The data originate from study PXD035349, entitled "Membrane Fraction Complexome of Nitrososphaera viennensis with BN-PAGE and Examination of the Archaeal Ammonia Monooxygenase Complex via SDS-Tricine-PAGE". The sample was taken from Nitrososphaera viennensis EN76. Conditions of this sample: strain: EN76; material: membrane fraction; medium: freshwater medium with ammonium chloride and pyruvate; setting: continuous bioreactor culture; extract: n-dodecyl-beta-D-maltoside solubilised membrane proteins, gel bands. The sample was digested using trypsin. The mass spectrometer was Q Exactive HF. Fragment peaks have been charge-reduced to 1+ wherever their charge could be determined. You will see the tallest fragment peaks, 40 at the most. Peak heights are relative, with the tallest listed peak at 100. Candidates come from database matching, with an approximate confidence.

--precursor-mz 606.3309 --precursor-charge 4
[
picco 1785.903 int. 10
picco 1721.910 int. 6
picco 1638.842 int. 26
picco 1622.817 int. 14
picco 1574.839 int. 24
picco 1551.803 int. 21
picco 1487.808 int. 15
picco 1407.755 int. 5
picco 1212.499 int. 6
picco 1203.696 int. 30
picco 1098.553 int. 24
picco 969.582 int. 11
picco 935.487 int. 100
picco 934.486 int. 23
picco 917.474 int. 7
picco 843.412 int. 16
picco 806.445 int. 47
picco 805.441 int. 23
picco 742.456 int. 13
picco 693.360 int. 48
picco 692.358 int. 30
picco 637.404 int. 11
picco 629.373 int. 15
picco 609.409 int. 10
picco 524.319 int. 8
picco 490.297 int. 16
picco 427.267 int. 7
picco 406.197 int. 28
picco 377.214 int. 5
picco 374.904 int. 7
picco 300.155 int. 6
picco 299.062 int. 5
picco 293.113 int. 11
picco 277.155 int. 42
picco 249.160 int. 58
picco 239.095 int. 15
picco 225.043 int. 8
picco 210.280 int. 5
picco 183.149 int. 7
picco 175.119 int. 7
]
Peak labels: y1+ at 175.119, y6+ at 629.373, y7+ at 742.456, y9+ at 969.582, y11+ at 1203.696, y13+ at 1407.755, y15+ at 1551.803, y16+ at 1638.842, y17+ at 1785.903, b4+ at 427.267, b5+ at 524.319, b6+ at 637.404, y15-CH4SO+ at 1487.808, y16-CH4SO+ at 1574.839, y17-CH4SO+ at 1721.910, a6+ at 609.409
Top candidate: GQKLPIFSGSGM[Oxidation]PHNILAAQIAR, 99%
Molecular formula: C107H176N32O30S | Monoisotopic mass: 2421.2951 Da | Backbone bonds with an ion: 11 of 22 | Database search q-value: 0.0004 | Protein's organism: Nitrososphaera viennensis | Observed mass: 2421.294 Da | Order not shown by the fragments: G1-L4, G9-S10, G11-M12, P13-H14, N15-I16, A18-A22